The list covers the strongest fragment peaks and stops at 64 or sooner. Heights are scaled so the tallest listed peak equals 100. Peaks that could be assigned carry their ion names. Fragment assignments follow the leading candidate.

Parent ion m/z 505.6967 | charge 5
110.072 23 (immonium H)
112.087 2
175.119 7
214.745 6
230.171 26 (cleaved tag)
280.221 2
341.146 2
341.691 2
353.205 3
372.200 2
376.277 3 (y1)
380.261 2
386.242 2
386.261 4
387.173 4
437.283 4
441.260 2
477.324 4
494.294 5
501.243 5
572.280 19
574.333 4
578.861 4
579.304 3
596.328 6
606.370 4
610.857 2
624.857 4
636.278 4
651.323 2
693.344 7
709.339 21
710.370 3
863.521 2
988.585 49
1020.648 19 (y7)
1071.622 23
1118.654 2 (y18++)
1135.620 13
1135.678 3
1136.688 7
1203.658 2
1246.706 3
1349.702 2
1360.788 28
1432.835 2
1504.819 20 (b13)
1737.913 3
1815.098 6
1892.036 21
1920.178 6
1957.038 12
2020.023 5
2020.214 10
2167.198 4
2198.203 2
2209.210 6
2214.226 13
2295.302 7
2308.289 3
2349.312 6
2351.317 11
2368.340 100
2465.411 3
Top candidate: (ac)-M(ox)VLLHVLFEHAVGYALLALK(tmt) (prob. 60%)

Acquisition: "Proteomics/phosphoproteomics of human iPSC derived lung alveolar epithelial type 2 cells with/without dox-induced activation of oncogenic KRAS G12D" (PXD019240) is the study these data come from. Material from Homo sapiens was analysed. Recorded for this sample: strain: iPSC line with NKX2-1 GFP and SFTPC tdTomato reporters; material: iPSC-derived alveolar epithelial type 2 cells; genotype: doxycycline-inducible KRAS G12D in AAVS1; extract: whole proteome; tmt mix: doxycycline vs vehicle. Protein digestion was performed with trypsin. Measurements were performed with Q Exactive HF-X as the instrument. The software merged each recognised isotope cluster into one peak at charge 1.